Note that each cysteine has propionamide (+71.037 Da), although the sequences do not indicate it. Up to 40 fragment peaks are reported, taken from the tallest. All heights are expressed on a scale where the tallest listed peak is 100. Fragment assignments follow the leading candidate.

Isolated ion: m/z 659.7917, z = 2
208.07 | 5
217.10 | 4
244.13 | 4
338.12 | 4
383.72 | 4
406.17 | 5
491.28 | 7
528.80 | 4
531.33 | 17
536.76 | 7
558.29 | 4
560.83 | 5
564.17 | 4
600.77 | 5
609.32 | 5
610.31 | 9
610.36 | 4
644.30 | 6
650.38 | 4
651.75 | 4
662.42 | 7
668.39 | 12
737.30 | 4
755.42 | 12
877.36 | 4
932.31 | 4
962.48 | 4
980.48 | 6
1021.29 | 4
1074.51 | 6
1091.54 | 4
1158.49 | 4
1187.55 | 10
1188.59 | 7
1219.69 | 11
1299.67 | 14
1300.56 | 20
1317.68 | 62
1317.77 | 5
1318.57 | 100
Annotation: 531.33 -> y5, 536.76 -> y10²⁺, 564.17 -> b5, 650.38 -> y6-H2O, 668.39 -> y6, 755.42 -> y7, 932.31 -> b9, 1187.55 -> y11, 1318.57 -> prec
Putative IDs:
#1 MDSDDSHGSVLR - 0.99
Modified residues: none; Chemical formula: C51H83N17O22S; Theoretical neutral mass: 1317.5619 Da; Mass error: +5.2 ppm; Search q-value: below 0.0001; Organism: Homo sapiens; Precursor neutral mass: 1317.569 Da; Order not fixed by the main ion series: S3-D5, G8-S9, V10-R12

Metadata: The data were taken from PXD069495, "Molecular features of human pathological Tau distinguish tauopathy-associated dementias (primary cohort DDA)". This one is from Homo sapiens. Proteins were digested with trypsin. Analysis was carried out on timsTOF Pro.